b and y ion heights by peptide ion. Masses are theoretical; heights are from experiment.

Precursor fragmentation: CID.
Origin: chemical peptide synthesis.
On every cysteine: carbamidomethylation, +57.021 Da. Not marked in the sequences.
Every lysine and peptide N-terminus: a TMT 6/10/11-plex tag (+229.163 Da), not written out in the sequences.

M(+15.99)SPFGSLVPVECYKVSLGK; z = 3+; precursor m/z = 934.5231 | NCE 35
376.276   6 y1
377.206   5 b1
433.297   12 y2
464.238   5 b2
545.373   4 y6++
546.381   8 y3
561.290   1 b3
626.905   5 y7++
633.413   22 y4
706.920   25 y8++
708.359   7 b4
732.482   16 y5
765.380   2 b5
771.442   11 y9++
820.976   2 y10++
852.412   6 b6
869.502   100 y11++
919.036   7 y12++
965.496   8 b7
975.579   7 y13++
1019.095   7 y14++
1035.544   15 b14++
1047.605   13 y15++
1064.565   19 b8
1085.078   5 b15++
1089.740   5 y6
1121.140   3 y16++
1128.594   7 b16++
1169.666   39 y17++
1185.136   4 b17++
1213.182   22 y18++
1252.803   3 y7
1260.686   2 b10
1389.729   3 b11
1412.834   3 y8
1541.876   3 y9
1640.945   1 y10
1712.823   2 b13
1737.997   15 y11

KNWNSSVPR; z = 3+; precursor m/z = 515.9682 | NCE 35
175.119   11 y1
272.172   13 y2
273.156   4 y5++
294.218   9 b1++
351.239   24 b2++
371.240   6 y3
444.279   20 b3++
458.272   11 y4
480.238   4 y8++
501.300   30 b4++
544.816   15 b5++
545.304   33 y5
587.428   11 b1
588.332   74 b6++
637.867   100 b7++
659.347   37 y6
686.393   37 b8++
701.471   6 b2
845.426   9 y7
959.469   11 y8

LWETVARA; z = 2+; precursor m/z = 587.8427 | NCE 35
246.156   2 y2
317.193   4 y3
343.254   46 b1
416.262   6 y4
517.309   68 y5
529.334   43 b2
543.319   86 b7++
646.352   27 y6
658.376   69 b3
759.424   44 b4
832.431   100 y7
858.492   43 b5
929.529   30 b6

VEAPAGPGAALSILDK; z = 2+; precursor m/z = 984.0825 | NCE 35
329.239   16 b1
376.276   64 y1
458.281   82 b2
491.303   16 y2
529.318   74 b3
530.334   11 y8++
604.387   24 y3
607.371   4 y10++
626.371   10 b4
635.882   3 y11++
697.408   31 b5
717.471   11 y4
719.927   15 y13++
754.430   42 b6
755.446   13 y14++
804.503   36 y5
851.482   2 b7
908.504   9 b8
917.587   24 y6
988.624   8 y7
1050.578   16 b10
1059.661   8 y8
1116.683   5 y9
1163.662   16 b11
1213.735   35 y10
1250.694   8 b12
1270.757   38 y11
1341.794   13 y12
1363.778   9 b13
1438.847   100 y13
1476.862   10 b14
1509.884   21 y14
1591.889   51 b15
1638.926   17 y15

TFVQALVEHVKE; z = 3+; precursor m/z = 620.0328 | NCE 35
331.218   2 b1
371.226   13 y4++
435.748   7 y5++
478.286   5 b2
485.282   4 y6++
505.318   45 y2
541.824   5 y7++
577.355   100 b3
604.387   34 y3
627.856   19 b9++
677.390   13 b10++
705.413   46 b4
741.446   26 y4
764.440   9 y11++
776.450   21 b5
870.488   17 y5
889.534   17 b6
969.557   6 y6
988.603   10 b7
1082.641   3 y7
1117.646   17 b8
1153.678   1 y8